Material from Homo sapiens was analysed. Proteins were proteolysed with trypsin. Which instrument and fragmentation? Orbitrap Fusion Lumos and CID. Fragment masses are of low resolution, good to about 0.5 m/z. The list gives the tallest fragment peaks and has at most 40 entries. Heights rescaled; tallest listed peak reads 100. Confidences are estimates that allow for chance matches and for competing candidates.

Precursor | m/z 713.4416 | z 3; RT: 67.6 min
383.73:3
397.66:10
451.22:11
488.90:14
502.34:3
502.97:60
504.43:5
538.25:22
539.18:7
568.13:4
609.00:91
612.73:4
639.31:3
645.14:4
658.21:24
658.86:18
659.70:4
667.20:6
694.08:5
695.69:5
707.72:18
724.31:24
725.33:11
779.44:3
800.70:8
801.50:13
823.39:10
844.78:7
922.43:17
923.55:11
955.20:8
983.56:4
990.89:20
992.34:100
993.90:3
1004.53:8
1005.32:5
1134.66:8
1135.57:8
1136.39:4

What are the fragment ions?
y1 451.22; y2 538.25; y3 724.31; y4 823.39; y5 922.43; y7 1134.66; b2++ 397.66; b4 1004.53; b4++ 502.97; b6++ 609.00; b7++ 658.21; y2 13C 539.18; y3 13C 725.33; y5 13C 923.55

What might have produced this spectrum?
[TMTpro]-GK[TMTpro]PIPDVVWSK[TMTpro] (confident, 99%)

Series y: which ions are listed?
y1, y2, y3, y4, y5 and y7.

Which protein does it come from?
Titin (TTN, Q8WZ42), residues 25660 to 25670.

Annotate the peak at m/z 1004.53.
The signal at m/z 1004.53 is annotated b4: the first 4 residues (GKPI), charge 1+.